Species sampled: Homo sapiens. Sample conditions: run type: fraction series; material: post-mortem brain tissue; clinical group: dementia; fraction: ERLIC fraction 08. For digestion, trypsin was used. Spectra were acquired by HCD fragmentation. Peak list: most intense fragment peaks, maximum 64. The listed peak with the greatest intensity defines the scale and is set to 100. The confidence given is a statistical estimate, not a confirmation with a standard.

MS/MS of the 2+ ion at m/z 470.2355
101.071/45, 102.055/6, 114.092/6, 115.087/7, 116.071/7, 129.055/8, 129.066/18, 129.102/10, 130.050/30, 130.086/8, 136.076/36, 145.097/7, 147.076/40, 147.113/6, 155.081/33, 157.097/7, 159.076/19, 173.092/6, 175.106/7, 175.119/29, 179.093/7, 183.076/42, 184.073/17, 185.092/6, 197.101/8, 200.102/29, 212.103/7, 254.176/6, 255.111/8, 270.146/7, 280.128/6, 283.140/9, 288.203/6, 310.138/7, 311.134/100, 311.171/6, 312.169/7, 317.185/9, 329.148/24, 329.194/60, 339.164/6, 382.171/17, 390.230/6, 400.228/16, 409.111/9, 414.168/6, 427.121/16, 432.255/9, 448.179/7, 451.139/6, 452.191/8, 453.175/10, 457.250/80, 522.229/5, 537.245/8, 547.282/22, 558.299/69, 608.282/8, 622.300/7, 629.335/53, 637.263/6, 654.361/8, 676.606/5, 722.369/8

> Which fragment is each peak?
y1 (175.119), y3 (329.194), y4 (400.228), y5 (457.250), y6 (558.299), y7 (629.335), b2 (183.076), b3 (311.134), b4 (382.171), y3-NH3 (312.169), b6-H2O (522.229), a2 (155.081), a3 (283.140), int. GA (129.066), int. AT-CO (145.097), int. TG (159.076), int. AT (173.092), int. AQ (200.102), Imm-Q (101.071)

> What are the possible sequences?
(pyro)-QAQATGAGPR
Est. probability: 99%
Other possibilities: none